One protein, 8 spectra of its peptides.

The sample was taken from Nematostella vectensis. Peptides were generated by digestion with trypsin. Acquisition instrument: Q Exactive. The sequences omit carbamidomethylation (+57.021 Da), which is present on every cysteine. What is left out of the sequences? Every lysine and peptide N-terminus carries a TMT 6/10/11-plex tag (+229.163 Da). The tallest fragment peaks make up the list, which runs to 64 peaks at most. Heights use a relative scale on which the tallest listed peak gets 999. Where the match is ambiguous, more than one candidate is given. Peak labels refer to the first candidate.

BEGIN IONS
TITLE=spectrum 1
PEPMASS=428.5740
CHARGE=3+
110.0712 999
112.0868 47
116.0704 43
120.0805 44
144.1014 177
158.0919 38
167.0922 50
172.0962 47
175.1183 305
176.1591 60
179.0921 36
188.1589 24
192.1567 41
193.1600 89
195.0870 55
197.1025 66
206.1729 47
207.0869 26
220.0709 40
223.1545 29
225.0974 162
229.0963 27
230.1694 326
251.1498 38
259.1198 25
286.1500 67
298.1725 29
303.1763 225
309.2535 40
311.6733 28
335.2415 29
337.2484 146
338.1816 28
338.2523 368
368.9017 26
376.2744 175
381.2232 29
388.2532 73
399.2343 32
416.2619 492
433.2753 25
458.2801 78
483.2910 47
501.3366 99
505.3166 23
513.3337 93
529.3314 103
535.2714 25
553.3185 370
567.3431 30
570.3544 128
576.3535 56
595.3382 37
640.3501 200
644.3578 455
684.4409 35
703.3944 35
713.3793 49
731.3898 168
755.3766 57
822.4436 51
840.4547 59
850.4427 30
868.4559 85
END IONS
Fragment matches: {"110.07": "imm(H)", "112.09": "imm(R-17)", "158.09": "y1-17", "175.12": "y1", "197.10": "SH-28 internal", "207.09": "SH-18 internal", "223.15": "HL-28 internal", "225.10": "SH internal", "230.17": "tag ion", "251.15": "HL internal", "286.15": "y2-17", "303.18": "y2", "311.67": "y5-18^2+", "338.18": "SHL internal", "388.25": "a1", "399.23": "y3-17", "416.26": "y3", "501.34": "a2", "529.33": "b2", "553.32": "y4", "640.35": "y5", "644.36": "b3", "703.39": "a4", "713.38": "b4-18", "731.39": "b4", "755.38": "y6", "840.45": "a5", "850.44": "b5-18", "868.46": "b5"}
Peptide call: WIN[+0.9840]SHLQR [99%]

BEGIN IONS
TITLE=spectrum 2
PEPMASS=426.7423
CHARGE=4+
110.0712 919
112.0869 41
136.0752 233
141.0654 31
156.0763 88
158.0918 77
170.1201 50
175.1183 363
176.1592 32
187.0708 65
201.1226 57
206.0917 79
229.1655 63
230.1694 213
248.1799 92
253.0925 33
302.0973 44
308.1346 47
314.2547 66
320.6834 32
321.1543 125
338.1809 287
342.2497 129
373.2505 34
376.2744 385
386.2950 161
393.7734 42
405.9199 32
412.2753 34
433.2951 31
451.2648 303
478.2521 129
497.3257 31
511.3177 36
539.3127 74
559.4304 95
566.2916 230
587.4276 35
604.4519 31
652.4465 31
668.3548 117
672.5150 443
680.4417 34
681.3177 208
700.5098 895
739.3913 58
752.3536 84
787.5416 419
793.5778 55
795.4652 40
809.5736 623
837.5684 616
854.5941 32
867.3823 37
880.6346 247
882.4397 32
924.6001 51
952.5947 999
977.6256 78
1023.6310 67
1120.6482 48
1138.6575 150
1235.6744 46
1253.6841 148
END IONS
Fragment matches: {"110.07": "imm(H)", "112.09": "imm(R-17)", "136.08": "imm(Y)", "158.09": "y1-17", "175.12": "y1", "187.07": "DA internal", "230.17": "tag ion", "253.09": "HD internal", "302.10": "DAD internal", "321.15": "y2-17", "338.18": "y2", "451.26": "y3", "559.43": "a1", "566.29": "y4", "587.43": "b1", "672.52": "a2", "681.32": "y5", "700.51": "b2", "752.35": "y6", "809.57": "a3", "837.57": "b3", "867.38": "y7", "924.60": "a4", "952.59": "b4", "1023.63": "b5", "1120.65": "b6-18", "1138.66": "b6", "1235.67": "b7-18", "1253.68": "b7"}
Peptide call: KLHDADDLYR [99%]

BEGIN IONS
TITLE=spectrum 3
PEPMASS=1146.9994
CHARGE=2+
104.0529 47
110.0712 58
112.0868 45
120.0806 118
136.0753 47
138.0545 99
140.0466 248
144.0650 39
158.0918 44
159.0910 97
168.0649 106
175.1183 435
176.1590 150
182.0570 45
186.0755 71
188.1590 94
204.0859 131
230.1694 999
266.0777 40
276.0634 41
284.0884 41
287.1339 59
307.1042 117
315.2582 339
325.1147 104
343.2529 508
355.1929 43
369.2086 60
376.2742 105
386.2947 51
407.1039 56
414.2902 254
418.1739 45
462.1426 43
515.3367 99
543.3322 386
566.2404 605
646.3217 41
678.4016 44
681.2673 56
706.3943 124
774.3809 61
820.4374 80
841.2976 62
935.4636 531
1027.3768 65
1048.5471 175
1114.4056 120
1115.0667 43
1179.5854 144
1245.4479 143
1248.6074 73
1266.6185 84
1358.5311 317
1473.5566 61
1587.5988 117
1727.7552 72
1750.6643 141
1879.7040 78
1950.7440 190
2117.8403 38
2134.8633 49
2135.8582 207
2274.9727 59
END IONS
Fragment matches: {"104.05": "imm(M)", "112.09": "imm(R-17)", "136.08": "imm(Y)", "158.09": "y1-17", "159.09": "imm(W)", "175.12": "y1", "230.17": "tag ion", "276.06": "CD internal", "287.13": "y2-17", "315.26": "a1", "343.25": "b1", "386.29": "a2", "407.10": "CDM internal", "414.29": "b2", "418.17": "y3-17", "462.14": "WCD internal", "515.34": "a3", "543.33": "b3", "566.24": "y4", "678.40": "a4", "681.27": "y5", "706.39": "b4", "820.44": "b5", "841.30": "y6", "935.46": "b6", "1027.38": "y7", "1048.55": "b7", "1114.41": "y8", "1179.59": "b8", "1245.45": "y9", "1248.61": "b9-18", "1266.62": "b9", "1358.53": "y10", "1473.56": "y11", "1587.60": "y12", "1727.76": "b12", "1750.66": "y13", "1879.70": "y14", "1950.74": "y15"}
Peptide call: IAEYNDIMSWCDMMER [99%]

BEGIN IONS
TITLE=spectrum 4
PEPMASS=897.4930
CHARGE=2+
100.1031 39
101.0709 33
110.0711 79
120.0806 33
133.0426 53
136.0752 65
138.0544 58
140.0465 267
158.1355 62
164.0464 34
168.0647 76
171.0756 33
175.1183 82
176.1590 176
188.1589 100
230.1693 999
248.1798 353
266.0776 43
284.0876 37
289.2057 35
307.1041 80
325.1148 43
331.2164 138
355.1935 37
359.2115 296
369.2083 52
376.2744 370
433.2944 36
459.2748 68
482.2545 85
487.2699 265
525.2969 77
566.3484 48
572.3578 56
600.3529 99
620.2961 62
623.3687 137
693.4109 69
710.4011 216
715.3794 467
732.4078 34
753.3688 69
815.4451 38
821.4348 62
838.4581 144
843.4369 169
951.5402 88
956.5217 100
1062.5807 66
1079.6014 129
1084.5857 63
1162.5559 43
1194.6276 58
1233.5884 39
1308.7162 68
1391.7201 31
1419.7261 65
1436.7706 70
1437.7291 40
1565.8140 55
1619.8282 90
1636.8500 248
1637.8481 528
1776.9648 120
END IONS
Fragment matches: {"101.07": "imm(Q)", "230.17": "tag ion", "331.22": "a1", "359.21": "b1", "376.27": "y1", "459.27": "a2", "487.27": "b2", "566.35": "y2", "572.36": "a3", "600.35": "b3", "623.37": "y3", "710.40": "y4", "715.38": "b4", "815.45": "a5", "821.43": "y5-17", "838.46": "y5", "843.44": "b5", "951.54": "y6", "956.52": "b6", "1062.58": "y7-17", "1079.60": "y7", "1084.59": "b7", "1194.63": "y8"}
Peptide call: EQLDQLQSGW[+3.9949]K [90%]

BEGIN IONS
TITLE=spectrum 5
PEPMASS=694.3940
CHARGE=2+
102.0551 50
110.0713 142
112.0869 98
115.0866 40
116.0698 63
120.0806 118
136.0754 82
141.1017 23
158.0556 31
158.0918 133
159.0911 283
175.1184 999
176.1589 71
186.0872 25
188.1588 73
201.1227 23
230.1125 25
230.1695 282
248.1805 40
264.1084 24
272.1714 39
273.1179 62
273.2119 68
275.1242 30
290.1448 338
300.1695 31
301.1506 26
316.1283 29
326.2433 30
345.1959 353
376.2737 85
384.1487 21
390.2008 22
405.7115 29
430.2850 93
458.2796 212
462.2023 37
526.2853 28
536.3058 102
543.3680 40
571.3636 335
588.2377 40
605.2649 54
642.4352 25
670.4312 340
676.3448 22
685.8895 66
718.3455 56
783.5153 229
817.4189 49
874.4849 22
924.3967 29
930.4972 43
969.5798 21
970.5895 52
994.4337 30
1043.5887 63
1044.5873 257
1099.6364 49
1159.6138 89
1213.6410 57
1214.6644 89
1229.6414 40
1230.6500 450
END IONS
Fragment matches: {"102.06": "imm(E)", "112.09": "imm(R-17)", "158.09": "y1-17", "159.09": "imm(W)", "175.12": "y1", "230.17": "tag ion", "273.12": "y2-17", "290.14": "y2", "300.17": "LW internal", "316.13": "WE internal", "326.24": "LLV internal", "345.20": "b1", "430.29": "a2", "458.28": "b2", "543.37": "a3", "571.36": "b3", "588.24": "y4-17", "605.26": "y4", "642.44": "a4", "670.43": "b4", "718.35": "y5", "783.52": "b5", "817.42": "y6", "930.50": "y7", "1043.59": "y8"}
Peptide call: DLLVLWEN[+0.9840]R [99%]

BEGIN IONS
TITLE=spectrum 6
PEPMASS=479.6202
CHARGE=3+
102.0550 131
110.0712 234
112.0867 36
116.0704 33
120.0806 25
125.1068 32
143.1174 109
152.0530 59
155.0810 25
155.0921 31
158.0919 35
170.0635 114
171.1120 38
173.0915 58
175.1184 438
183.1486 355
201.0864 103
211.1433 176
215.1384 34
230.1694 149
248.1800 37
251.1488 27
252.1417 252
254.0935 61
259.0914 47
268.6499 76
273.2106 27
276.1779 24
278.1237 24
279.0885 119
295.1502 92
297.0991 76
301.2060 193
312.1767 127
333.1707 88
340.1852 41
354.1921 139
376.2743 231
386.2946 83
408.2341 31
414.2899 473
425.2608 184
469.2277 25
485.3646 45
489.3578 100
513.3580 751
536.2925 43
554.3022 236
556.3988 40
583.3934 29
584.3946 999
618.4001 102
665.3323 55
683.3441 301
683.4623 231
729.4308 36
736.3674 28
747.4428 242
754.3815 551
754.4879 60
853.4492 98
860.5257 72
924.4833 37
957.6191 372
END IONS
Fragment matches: {"102.06": "imm(E)", "110.07": "imm(H)", "112.09": "imm(R-17)", "143.12": "VA-28 internal", "158.09": "y1-17", "171.11": "VA internal", "173.09": "AE-28 internal", "175.12": "y1", "201.09": "AE internal", "230.17": "tag ion", "251.15": "LH internal", "259.09": "EE internal", "268.65": "y4-18^2+", "273.21": "a1", "295.15": "y2-17", "301.21": "b1", "312.18": "y2", "333.17": "y5-18^2+", "386.29": "a2", "408.23": "y3-17", "414.29": "b2", "425.26": "y3", "485.36": "a3", "513.36": "b3", "536.29": "y4-18", "554.30": "y4", "556.40": "a4", "584.39": "b4", "665.33": "y5-18", "683.34": "y5", "683.46": "b5", "736.37": "y6-18", "754.38": "y6", "853.45": "y7", "924.48": "y8"}
Peptide call: AIVAVAEELHR [99%]

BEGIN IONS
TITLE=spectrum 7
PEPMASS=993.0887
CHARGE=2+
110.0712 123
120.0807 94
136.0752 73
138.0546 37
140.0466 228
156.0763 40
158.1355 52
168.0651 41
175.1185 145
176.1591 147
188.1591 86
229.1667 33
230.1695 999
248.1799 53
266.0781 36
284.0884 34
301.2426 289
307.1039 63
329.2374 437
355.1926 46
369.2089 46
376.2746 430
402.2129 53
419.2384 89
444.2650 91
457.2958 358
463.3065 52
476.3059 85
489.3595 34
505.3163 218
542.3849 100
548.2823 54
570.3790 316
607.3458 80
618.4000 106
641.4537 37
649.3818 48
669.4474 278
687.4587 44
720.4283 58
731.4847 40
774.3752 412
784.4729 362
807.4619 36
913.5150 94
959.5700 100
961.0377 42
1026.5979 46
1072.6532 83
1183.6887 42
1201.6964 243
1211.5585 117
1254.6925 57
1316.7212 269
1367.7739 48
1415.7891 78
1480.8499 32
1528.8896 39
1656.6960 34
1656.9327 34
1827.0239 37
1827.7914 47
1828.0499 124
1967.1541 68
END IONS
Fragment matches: {"230.17": "tag ion", "301.24": "a1", "329.24": "b1", "376.27": "y1", "457.30": "b2", "505.32": "y2", "542.38": "a3", "570.38": "b3", "618.40": "y3", "641.45": "a4", "669.45": "b4", "731.48": "y4", "784.47": "b5", "913.52": "b6", "959.57": "y7", "1026.60": "b7", "1072.65": "y8", "1183.69": "y9-18", "1201.70": "y9", "1254.69": "b10", "1316.72": "y10", "1367.77": "b11", "1415.79": "y11", "1480.85": "b12", "1656.93": "y13"}
Peptide call: VQLVN[+0.9840]ELGGNLIEK [99%]

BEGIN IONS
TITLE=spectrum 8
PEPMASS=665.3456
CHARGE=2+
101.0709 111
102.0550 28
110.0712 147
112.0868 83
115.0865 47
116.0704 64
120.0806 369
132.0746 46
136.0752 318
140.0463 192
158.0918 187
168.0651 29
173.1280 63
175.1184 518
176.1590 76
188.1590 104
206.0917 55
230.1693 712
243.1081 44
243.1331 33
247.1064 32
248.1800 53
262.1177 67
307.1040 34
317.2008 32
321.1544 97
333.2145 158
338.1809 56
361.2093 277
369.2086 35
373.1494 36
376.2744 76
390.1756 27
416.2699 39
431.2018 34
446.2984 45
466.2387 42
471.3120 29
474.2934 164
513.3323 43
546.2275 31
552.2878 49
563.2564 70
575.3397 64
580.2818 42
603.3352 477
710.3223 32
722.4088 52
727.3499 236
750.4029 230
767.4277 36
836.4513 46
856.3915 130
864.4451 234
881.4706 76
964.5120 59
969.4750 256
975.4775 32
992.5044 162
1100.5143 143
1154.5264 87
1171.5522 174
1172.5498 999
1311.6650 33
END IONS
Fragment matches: {"101.07": "imm(Q)", "102.06": "imm(E)", "112.09": "imm(R-17)", "120.08": "imm(F)", "136.08": "imm(Y)", "158.09": "y1-17", "175.12": "y1", "230.17": "tag ion", "243.11": "NQ internal", "243.13": "LE internal", "262.12": "FN internal", "321.15": "y2-17", "333.21": "a1", "338.18": "y2", "361.21": "b1", "390.18": "FNQ internal", "446.30": "a2", "466.24": "y3", "474.29": "b2", "563.26": "y4-17", "575.34": "a3", "580.28": "y4", "603.34": "b3", "710.32": "y5-17", "722.41": "a4", "727.35": "y5", "750.40": "b4", "836.45": "a5", "856.39": "y6", "864.45": "b5", "964.51": "a6", "969.48": "y7", "975.48": "b6-17", "992.50": "b6"}
Peptide call: MLEFNQYR [99%]

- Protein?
  Spectrin beta chain (NEMVEDRAFT_v1g165235, A7S1C0).